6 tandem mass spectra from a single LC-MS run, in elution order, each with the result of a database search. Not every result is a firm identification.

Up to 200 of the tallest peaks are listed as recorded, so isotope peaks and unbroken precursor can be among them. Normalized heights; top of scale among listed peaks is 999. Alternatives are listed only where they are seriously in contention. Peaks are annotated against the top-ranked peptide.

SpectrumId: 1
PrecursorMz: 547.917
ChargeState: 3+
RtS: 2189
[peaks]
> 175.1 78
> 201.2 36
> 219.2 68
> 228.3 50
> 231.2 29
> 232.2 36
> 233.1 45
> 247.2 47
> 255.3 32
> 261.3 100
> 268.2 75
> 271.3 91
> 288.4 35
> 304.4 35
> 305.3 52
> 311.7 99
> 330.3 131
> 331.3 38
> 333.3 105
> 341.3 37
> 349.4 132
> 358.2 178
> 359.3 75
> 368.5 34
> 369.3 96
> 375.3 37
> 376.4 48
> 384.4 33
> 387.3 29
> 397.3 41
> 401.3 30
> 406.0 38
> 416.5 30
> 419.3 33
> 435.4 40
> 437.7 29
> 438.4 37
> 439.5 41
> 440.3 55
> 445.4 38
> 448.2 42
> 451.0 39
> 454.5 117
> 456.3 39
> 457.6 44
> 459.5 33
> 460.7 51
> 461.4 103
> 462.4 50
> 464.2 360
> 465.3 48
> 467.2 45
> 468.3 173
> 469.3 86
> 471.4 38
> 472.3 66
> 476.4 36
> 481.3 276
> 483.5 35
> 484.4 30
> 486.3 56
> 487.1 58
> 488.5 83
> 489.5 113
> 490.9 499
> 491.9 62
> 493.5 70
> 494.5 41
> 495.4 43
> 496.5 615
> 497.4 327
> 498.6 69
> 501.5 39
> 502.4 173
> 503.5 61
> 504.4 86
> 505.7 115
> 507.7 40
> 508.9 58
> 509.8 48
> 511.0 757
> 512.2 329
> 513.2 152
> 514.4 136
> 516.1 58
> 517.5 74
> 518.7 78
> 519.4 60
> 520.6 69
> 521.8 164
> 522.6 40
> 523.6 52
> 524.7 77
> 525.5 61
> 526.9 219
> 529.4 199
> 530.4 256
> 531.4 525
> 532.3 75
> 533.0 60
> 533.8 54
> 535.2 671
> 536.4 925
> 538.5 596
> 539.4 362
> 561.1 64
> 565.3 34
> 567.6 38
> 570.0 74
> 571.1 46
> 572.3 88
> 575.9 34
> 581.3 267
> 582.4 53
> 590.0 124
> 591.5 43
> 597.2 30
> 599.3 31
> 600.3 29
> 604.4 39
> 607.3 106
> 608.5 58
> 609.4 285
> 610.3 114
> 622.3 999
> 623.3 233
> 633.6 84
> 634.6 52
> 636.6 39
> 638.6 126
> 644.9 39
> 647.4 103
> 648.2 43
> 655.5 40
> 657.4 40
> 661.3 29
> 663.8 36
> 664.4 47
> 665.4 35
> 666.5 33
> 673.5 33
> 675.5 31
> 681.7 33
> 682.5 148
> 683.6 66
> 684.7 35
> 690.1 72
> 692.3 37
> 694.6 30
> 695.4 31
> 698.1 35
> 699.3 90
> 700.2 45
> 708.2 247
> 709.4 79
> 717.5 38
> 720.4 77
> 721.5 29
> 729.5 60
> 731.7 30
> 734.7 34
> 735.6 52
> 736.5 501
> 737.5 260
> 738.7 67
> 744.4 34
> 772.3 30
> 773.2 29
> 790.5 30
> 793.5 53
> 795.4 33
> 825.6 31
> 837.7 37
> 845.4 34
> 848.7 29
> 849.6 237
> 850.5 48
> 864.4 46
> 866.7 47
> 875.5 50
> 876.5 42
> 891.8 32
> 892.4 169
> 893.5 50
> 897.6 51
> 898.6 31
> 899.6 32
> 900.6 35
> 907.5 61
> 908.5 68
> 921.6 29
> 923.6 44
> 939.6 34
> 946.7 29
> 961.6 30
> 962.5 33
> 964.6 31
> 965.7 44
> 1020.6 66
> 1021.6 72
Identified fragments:
m/z 349.4: y2 +C(pam)R
m/z 464.2: y3 +D
m/z 535.2: y4 +A
m/z 622.3: y5 +S
m/z 311.7: y5^2+
m/z 849.6: y7 +NL
m/z 708.2: y11^2+
m/z 228.3: b2 +VK
m/z 504.4: b4 +EF
m/z 664.4: b5 +C(cam)
m/z 793.5: b6 +E
m/z 907.5: b7 +N
m/z 454.5: b7^2+
m/z 511.0: b8^2+ +L
m/z 590.0: b10^2+ +SA
m/z 647.4: b11^2+ or b5-17
m/z 465.3: y3 iso1
m/z 623.3: y5 iso1
m/z 850.5: y7 iso1
Candidate: VKEFC(cam)ENLSADC(pam)R, probability 0.75

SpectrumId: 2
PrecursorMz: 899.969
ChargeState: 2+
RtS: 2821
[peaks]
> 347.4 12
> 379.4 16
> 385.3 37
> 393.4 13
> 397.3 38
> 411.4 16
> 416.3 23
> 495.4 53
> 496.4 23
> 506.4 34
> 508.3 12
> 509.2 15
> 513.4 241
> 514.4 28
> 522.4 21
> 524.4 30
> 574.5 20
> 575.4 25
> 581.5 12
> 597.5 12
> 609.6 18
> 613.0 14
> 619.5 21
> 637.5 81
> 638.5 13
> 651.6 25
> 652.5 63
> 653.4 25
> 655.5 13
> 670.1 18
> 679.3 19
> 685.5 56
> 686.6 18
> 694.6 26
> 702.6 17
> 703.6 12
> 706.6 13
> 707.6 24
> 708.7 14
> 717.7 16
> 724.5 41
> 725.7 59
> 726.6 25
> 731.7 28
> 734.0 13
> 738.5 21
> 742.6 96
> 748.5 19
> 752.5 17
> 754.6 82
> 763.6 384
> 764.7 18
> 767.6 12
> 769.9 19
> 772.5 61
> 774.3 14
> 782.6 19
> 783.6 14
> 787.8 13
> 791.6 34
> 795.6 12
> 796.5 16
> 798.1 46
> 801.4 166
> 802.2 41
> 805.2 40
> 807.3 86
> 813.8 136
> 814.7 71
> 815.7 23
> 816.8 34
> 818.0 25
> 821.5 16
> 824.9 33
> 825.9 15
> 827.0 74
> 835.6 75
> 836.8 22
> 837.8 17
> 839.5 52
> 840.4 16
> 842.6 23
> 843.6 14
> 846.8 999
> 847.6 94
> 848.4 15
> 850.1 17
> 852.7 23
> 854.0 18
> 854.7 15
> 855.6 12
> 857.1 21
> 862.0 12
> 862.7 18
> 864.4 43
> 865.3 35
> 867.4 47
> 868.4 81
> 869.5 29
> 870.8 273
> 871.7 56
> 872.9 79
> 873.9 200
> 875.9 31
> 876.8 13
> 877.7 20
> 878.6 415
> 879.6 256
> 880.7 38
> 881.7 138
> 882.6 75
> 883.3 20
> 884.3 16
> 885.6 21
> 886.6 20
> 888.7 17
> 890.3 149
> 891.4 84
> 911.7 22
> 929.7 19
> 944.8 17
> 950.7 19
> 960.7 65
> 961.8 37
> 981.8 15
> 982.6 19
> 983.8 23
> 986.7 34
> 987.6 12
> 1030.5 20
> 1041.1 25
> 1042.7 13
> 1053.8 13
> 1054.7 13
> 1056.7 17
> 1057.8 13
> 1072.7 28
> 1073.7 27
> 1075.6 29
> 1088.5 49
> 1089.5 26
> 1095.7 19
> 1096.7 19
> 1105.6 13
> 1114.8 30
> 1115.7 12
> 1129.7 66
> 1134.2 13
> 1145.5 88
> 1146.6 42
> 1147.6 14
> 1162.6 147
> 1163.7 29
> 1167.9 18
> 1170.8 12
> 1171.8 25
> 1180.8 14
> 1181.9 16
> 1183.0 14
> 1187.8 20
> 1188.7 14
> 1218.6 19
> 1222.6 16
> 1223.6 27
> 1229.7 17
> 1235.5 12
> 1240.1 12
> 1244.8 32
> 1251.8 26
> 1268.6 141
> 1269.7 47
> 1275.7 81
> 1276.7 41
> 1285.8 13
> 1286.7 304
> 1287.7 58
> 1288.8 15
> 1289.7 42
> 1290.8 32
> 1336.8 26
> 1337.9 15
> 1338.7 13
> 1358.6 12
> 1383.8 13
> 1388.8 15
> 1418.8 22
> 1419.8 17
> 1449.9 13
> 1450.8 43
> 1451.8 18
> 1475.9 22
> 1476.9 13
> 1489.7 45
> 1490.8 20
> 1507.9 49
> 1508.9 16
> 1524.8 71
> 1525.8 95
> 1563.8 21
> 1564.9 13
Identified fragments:
m/z 416.3: y4
m/z 513.4: y5 +P
m/z 685.5: y6 +D(cam)
m/z 1075.6: y9 +DFK
m/z 1162.6: y10 +S
m/z 1275.7: y11 +I
m/z 1475.9: y13 +SL
m/z 807.3: y14^2+ +H
m/z 524.4: b5
m/z 637.5: b6 +I
m/z 724.5: b7 +S
m/z 839.5: b8 +D
m/z 986.7: b9 +F
m/z 1286.7: b11 +KD(cam)
m/z 495.4: y5-18
m/z 1145.5: y10-17
m/z 506.4: b5-18
m/z 619.5: b6-18
m/z 1268.6: b11-18
m/z 1563.8: b14-18
m/z 514.4: y5 iso1
m/z 638.5: b6 iso1
m/z 686.6: y6 iso1
m/z 840.4: b8 iso1
m/z 987.6: b9 iso1
m/z 1146.6: y10-17 iso1
m/z 1163.7: y10 iso1
m/z 1276.7: y11 iso1
m/z 1287.7: b11 iso1
m/z 1476.9: y13 iso1
Candidate: SVHSLISDFKD(cam)PPTAK, probability 0.70

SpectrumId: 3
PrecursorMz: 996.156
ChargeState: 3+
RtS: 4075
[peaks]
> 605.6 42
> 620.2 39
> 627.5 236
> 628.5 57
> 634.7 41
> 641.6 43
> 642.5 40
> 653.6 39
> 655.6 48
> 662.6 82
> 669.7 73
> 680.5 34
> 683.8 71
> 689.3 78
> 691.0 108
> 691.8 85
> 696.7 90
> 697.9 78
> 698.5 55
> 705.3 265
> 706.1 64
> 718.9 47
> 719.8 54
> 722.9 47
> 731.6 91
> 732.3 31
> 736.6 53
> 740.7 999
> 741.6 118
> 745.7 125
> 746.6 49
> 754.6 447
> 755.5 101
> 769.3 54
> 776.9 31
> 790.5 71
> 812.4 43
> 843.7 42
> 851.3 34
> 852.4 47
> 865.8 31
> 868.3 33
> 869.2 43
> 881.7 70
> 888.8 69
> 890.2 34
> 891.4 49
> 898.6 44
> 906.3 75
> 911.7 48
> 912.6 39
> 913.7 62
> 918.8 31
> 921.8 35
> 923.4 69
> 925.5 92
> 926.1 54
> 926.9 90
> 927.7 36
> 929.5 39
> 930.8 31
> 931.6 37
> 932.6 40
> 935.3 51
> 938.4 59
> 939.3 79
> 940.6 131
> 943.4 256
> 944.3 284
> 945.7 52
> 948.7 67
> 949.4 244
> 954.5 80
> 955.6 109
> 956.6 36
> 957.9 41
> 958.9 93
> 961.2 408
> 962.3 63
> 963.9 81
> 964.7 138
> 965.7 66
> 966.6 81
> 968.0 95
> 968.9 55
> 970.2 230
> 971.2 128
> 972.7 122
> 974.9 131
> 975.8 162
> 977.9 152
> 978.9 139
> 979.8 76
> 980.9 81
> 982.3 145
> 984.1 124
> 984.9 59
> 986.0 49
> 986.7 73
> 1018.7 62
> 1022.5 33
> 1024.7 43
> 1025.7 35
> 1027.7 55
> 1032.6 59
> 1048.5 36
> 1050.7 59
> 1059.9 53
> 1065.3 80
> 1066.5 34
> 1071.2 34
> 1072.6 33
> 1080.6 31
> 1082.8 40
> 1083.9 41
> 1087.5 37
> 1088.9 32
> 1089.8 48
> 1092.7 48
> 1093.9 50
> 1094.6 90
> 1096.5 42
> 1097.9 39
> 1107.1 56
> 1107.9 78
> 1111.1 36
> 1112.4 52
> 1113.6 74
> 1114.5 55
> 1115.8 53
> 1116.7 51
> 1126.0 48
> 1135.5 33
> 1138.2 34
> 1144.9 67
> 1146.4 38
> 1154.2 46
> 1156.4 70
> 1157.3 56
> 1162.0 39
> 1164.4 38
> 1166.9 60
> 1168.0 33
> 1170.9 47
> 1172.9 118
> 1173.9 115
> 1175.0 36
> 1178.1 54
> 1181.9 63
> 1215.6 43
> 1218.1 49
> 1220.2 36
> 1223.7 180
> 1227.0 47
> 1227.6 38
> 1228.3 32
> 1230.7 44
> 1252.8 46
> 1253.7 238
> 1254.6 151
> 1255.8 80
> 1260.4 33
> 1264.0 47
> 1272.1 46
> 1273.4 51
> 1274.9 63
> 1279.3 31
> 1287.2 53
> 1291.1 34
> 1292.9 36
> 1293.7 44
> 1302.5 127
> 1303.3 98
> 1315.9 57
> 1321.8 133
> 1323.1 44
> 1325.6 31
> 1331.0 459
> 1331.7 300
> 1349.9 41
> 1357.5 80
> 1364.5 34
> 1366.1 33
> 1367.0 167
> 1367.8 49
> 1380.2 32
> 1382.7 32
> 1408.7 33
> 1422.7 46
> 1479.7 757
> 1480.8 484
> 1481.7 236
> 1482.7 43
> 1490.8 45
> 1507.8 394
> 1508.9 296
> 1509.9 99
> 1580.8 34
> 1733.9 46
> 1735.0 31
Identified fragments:
m/z 940.6: y8
m/z 1253.7: y11 +PES
m/z 627.5: y11^2+
m/z 1382.7: y12 +E
m/z 1479.7: y13 +P
m/z 1172.9: y20^2+
m/z 1302.5: y23^2+ +GTT
m/z 1331.0: y24^2+ +G
m/z 1408.7: b14
m/z 705.3: b14^2+
m/z 1507.8: b15 +V
m/z 754.6: b15^2+
m/z 1733.9: b17 +PE
m/z 980.9: b19^2+ +PE
m/z 1321.8: y24-18^2+
m/z 745.7: b15-18^2+
m/z 740.7: y13^2+ or y6
m/z 972.7: y27^3+ or a11
m/z 1254.6: y11 iso1
m/z 1480.8: y13 iso1
m/z 1508.9: b15 iso1
m/z 1735.0: b17 iso1
Candidate: AALAGGTTMIIDH(cam)VVPEPESSLTEAYEK, probability 0.35; alternatively AALAGGTTMIID(cam)HVVPEPESSLTEAYEK, probability 0.20; alternatively AALAGGTTM(cam)IIDHVVPEPESSLTEAYEK, probability 0.10

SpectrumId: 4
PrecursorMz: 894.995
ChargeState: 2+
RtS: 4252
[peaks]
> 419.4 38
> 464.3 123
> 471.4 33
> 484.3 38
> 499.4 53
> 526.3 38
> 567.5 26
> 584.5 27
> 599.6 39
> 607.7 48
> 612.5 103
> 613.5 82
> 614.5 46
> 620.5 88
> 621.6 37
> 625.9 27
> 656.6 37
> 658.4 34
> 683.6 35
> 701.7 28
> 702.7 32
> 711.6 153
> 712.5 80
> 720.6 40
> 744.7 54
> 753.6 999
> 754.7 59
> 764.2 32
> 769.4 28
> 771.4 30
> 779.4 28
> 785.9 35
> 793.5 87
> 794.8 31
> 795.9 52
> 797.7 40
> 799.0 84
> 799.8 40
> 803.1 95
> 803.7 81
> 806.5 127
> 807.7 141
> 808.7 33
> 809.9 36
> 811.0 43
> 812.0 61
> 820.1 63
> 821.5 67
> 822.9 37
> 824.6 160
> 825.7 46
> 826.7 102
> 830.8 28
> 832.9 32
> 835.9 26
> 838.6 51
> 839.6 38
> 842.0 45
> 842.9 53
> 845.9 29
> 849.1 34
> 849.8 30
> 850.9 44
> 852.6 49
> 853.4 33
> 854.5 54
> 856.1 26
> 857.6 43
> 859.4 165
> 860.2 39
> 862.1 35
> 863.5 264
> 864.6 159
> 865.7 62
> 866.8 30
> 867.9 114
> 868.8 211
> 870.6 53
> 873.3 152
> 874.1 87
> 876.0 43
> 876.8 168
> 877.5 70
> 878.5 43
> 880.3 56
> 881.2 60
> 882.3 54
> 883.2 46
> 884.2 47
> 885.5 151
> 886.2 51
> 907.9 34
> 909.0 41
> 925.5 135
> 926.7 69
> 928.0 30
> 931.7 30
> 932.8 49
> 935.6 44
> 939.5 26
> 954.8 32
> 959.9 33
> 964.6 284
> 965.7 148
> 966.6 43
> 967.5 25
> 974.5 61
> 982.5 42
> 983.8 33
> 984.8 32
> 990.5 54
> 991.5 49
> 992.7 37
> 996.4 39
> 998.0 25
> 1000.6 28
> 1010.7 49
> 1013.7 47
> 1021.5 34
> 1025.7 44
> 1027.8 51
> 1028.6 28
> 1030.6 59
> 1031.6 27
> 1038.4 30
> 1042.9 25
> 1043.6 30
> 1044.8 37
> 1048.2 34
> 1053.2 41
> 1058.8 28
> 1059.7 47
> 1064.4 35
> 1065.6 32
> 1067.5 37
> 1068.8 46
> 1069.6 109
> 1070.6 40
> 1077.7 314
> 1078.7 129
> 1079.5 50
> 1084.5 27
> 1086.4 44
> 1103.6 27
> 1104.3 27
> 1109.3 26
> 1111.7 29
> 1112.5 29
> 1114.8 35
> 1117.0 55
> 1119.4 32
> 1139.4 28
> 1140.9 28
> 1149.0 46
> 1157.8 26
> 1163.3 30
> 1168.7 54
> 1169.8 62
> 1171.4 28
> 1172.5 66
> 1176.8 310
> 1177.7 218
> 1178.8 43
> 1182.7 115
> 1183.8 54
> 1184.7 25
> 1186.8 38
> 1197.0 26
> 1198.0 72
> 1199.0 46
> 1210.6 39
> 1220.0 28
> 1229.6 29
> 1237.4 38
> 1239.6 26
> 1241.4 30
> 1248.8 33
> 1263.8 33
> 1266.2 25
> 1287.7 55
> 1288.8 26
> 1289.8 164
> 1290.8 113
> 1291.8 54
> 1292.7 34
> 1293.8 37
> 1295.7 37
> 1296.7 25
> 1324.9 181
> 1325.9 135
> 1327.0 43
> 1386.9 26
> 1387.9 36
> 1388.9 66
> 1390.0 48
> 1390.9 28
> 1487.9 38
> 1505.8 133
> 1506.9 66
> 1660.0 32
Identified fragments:
m/z 526.3: y4
m/z 826.7: y7 +NVS
m/z 1069.6: y9 +D(cam)A
m/z 1182.7: y10 +L
m/z 1295.7: y11 +L
m/z 1505.8: y13 +PI
m/z 753.6: y13^2+
m/z 803.1: y14^2+ +V
m/z 859.4: y15^2+ +I
m/z 720.6: b7
m/z 1077.7: b10 +D(cam)AN
m/z 1176.8: b11 +V
m/z 1263.8: b12 +S
m/z 1059.7: b10-18
m/z 1070.6: y9 iso1
m/z 1078.7: b10 iso1
m/z 1177.7: b11 iso1
m/z 1183.8: y10 iso1
m/z 1296.7: y11 iso1
m/z 1506.9: y13 iso1
Candidate: AIVPILLD(cam)ANVSTYDK, probability 0.65

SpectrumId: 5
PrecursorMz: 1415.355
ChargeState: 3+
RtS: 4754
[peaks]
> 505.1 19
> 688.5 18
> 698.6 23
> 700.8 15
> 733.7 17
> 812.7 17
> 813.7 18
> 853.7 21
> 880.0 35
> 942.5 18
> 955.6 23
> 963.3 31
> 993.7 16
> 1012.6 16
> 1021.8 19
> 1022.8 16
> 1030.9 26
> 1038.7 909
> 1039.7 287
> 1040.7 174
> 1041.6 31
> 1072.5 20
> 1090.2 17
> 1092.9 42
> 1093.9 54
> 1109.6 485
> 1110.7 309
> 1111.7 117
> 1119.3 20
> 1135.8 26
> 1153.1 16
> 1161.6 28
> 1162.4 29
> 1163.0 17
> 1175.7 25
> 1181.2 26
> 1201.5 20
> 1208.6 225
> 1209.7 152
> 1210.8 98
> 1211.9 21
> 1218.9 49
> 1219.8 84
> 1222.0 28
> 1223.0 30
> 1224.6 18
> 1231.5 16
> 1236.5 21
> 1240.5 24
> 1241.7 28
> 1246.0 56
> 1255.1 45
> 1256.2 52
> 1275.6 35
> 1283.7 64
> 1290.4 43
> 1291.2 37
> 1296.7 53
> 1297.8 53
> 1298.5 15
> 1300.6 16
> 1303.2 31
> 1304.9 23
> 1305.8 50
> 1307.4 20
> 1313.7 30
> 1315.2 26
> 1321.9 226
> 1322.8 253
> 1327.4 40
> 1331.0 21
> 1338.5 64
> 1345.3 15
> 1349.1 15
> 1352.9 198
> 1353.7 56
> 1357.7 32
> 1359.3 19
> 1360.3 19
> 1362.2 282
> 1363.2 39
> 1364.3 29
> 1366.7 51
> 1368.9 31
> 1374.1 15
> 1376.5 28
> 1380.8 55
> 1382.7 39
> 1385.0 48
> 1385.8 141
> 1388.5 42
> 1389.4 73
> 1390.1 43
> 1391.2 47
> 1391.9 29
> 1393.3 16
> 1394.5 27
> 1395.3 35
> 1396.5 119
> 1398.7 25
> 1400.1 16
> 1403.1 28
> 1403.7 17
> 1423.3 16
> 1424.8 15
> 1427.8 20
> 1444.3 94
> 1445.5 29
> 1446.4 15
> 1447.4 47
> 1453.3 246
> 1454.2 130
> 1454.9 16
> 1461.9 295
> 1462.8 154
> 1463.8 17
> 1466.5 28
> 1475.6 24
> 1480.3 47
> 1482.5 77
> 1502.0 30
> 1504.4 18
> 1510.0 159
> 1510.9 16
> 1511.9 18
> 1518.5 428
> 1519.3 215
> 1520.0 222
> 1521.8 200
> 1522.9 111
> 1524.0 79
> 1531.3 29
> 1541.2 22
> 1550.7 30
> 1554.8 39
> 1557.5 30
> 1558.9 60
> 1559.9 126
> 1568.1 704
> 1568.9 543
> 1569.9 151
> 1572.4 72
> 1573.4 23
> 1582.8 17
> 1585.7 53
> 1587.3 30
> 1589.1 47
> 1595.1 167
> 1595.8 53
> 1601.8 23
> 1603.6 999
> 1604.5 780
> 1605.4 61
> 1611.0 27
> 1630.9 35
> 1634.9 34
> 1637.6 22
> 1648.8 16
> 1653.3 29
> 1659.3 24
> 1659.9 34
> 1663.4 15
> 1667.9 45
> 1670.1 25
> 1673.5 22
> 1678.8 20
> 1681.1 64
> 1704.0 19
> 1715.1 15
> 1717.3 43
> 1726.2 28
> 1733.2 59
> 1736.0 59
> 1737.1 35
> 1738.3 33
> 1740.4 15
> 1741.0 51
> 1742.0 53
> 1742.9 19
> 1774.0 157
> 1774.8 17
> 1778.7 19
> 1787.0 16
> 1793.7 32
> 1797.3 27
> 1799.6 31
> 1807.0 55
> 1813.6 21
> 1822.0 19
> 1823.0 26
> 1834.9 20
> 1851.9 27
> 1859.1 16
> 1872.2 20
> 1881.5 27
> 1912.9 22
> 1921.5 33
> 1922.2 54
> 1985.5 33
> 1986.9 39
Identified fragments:
m/z 1038.7: y9
m/z 1109.6: y10 +A
m/z 1208.6: y11 +V
m/z 1321.9: y12 +L
m/z 1521.8: y14 +TV
m/z 1634.9: y15 +L
m/z 1736.0: y16 +T
m/z 1807.0: y17 +A
m/z 1587.3: y28^2+
m/z 1219.8: b20^2+
m/z 1255.1: b21^2+ +A
m/z 1362.2: b23^2+ +TL
m/z 1461.9: b25^2+ +TV
m/z 1518.5: b26^2+ +L
m/z 1568.1: b27^2+ +V
m/z 1603.6: b28^2+ +A
m/z 1774.0: b31^2+ +PEN
m/z 1453.3: b25-18^2+
m/z 1510.0: b26-18^2+
m/z 1039.7: y9 iso1
m/z 1110.7: y10 iso1
m/z 1209.7: y11 iso1
m/z 1737.1: y16 iso1
Candidate: LEDEGGYFC(cam)Q(deam)LYTEDTHHQIATLTVLVAPENPVVEVR, probability 0.70; alternatively LEDEGGYFC(cam)QLYTEDTHHQ(deam)IATLTVLVAPENPVVEVR, probability 0.15
Organism: Mus musculus

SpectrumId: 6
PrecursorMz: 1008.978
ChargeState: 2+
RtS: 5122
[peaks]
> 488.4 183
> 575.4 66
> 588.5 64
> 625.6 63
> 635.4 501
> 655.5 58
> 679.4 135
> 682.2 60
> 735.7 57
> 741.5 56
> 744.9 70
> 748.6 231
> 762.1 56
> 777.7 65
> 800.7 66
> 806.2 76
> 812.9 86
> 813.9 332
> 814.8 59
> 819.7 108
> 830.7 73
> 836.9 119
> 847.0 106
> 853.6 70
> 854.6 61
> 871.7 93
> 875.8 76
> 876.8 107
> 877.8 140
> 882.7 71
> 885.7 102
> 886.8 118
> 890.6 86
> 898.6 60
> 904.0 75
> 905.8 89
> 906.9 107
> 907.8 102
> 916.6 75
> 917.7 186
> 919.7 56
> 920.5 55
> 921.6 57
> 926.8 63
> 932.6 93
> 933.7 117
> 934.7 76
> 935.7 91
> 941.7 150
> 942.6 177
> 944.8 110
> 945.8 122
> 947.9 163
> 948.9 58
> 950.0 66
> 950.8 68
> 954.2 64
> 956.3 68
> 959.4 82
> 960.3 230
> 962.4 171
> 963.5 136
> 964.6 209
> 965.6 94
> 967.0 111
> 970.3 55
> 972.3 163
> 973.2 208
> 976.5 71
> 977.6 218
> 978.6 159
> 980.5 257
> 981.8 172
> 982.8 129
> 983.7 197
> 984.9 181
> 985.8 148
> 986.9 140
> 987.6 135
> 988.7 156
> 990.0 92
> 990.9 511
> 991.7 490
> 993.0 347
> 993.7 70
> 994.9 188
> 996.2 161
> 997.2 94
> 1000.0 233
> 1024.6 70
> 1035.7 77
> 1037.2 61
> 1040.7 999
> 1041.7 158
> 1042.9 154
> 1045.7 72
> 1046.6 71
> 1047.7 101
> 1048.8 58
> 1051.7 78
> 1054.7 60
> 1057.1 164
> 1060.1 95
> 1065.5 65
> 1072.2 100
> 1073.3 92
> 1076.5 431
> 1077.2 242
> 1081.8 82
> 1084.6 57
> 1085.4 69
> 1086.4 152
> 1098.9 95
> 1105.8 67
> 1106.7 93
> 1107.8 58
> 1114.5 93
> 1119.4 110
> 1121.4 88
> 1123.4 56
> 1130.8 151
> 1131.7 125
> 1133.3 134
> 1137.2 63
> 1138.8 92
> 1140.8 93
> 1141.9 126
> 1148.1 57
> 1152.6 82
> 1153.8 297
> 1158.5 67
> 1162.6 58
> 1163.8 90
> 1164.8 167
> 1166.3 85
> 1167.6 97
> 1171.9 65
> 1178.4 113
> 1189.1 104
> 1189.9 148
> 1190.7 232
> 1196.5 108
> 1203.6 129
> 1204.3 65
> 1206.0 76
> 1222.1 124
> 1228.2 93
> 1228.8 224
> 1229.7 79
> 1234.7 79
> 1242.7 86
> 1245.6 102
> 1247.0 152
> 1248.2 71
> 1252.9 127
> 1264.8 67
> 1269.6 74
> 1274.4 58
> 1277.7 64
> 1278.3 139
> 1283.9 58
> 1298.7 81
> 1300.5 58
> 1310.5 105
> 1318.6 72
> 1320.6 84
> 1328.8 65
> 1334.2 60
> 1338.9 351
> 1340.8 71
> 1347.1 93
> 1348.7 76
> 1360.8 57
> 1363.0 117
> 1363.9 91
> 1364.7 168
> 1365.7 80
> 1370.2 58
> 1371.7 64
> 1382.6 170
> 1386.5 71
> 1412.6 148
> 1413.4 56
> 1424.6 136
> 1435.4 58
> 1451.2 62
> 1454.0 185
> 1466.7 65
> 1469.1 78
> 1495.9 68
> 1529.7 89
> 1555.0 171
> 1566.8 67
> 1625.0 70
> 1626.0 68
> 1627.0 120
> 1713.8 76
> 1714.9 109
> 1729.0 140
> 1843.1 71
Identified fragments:
m/z 488.4: y4
m/z 635.4: y5 +F
m/z 748.6: y6 +I
m/z 1040.7: y8 +YE
m/z 1153.8: y9 +I
m/z 1338.9: y11 +GQ
m/z 1454.0: y12 +D
m/z 1555.0: y13 +T
m/z 1714.9: y14 +C(cam)
m/z 679.4: b5
m/z 1269.6: b10
m/z 1529.7: b12 +IF
m/z 1264.8: y10-17
m/z 959.4: b8-18
m/z 1123.4: b9-17
m/z 1364.7: b11-18
m/z 1000.0: precursor-18^2+
m/z 1041.7: y8 iso1
Candidate: C(pam)QC(cam)TDGQIYEIFSLIR, probability 0.75

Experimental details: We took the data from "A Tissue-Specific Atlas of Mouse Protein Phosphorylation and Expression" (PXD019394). Source species: Mus musculus. Recorded for this sample: run type: fraction series; material: brain; extract: whole proteome, in-gel tryptic digest; fraction: 7. Enzymatic digestion was performed using trypsin. Acquired on LTQ Orbitrap with CID. Fragment m/z values are accurate only to about 0.5.